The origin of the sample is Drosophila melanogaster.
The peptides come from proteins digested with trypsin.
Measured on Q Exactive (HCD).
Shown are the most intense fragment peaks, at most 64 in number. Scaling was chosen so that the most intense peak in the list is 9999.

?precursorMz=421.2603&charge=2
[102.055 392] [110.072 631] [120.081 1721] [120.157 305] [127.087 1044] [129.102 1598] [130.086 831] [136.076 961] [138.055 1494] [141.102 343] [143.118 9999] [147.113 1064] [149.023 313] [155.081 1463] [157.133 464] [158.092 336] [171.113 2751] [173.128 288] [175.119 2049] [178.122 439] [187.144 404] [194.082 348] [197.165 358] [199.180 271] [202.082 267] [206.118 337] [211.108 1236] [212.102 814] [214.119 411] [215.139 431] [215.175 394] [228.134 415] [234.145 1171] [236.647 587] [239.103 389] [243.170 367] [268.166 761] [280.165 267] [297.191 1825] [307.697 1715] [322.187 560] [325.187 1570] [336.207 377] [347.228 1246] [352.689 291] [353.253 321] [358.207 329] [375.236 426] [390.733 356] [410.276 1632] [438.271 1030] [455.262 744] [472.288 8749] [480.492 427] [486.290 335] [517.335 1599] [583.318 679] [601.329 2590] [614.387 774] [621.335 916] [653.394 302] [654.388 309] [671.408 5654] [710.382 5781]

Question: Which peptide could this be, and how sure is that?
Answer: AVGPGLISK
Estimated confidence: 99%
Competing matches: -

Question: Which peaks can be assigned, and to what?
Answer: {"y1-H2O": 129.102, "y1-NH3": 130.086, "a2": 143.118, "y1": 147.113, "b2": 171.113, "int. GPG": 212.102, "b3": 228.134, "y2": 234.145, "int. PGL": 268.166, "a4": 297.191, "y6²⁺": 307.697, "b4": 325.187, "y7²⁺": 336.207, "y3": 347.228, "y5": 517.335, "y6": 614.387, "y7-H2O": 653.394, "y7-NH3": 654.388, "y7": 671.408}

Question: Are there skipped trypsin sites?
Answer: Count: 0.

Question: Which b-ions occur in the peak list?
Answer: b2, b3 and b4.

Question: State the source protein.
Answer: Zinc finger protein on ecdysone puffs (Pep, P41073), residues 477 to 485 (not unique: other genes encoding it, 1).

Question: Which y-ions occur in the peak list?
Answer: y1, y2, y3, y5, y6 and y7.